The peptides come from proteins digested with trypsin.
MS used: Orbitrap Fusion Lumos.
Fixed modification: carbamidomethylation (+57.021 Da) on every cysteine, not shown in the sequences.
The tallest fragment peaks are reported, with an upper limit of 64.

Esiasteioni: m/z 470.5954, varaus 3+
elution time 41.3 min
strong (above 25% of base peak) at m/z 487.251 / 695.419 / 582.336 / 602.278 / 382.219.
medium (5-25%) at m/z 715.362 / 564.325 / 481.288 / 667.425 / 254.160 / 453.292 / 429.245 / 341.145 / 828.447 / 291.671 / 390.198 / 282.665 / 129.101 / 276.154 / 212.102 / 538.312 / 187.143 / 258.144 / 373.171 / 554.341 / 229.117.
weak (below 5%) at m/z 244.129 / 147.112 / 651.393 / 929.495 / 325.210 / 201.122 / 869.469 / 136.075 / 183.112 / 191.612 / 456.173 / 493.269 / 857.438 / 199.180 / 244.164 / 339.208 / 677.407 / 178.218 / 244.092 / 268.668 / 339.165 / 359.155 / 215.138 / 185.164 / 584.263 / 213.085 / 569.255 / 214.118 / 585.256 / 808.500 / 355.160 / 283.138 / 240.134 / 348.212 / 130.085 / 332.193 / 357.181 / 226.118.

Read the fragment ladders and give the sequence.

The neutral mass of the precursor (m/z 470.5954, 3+) is 1408.764 Da.

y series, C-terminal residue first, counted from water plus a proton (19.018):
y1 147.112: +128.094 = K
y2 276.154: +129.042 = E
y3 390.198: +114.044 = N
y4 487.251: +97.053 = P
y5 602.278: +115.027 = D
y6 715.362: +113.084 = L/I
y7 828.447: +113.085 = L/I
y8 929.495: +101.048 = T
The whole peptide (MH+) lies 480.28 above the last y ion, matching a stretch that the mass alone does not identify

From the N-terminus, the b series, with one proton (1.007) as its origin:
b2 254.160: +253.153 = maybe P + R; order not shown
b3 382.219: +128.059 = Q
b4 481.288: +99.069 = V
b5 582.336: +101.048 = T
b6 695.419: +113.083 = L/I
b7 808.500: +113.081 = L/I

Partial sequence: <gap 253.153>QVTLLDPNEK. L = Leu or Ile.

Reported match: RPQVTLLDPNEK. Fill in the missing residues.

The gap of 253.153 is RP, calculated 253.154.
Whole peptide: calculated 1408.767 Da, measured 1408.764.

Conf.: very strong
Matched peaks: y1 = 147.112, y2 = 276.154, y3 = 390.198, y4 = 487.251, y4++ = 244.129, y5 = 602.278, y6 = 715.362, y7 = 828.447, y8 = 929.495, b2 = 254.160, b3 = 382.219, b3++ = 191.612, b4 = 481.288, b5 = 582.336, b5++ = 291.671, b6 = 695.419, b6++ = 348.212, b7 = 808.500, y1-H2O = 129.101, y1-NH3 = 130.085, y2-H2O = 258.144, y3-NH3 = 373.171, y5-H2O = 584.263, y5-NH3 = 585.256, b5-H2O = 564.325, b5-H2O++ = 282.665, b6-H2O = 677.407, b6-H2O++ = 339.208, a4 = 453.292, a5 = 554.341, a6 = 667.425, int(VT-H2O) = 183.112, int(TL-CO) = 187.143, int(VT) = 201.122, int(PN) = 212.102, int(DP) = 213.085, int(TL) = 215.138, int(PQ) = 226.118, int(LD) = 229.117, int(NE) = 244.092, int(PNE) = 341.145, int(DPNE) = 456.173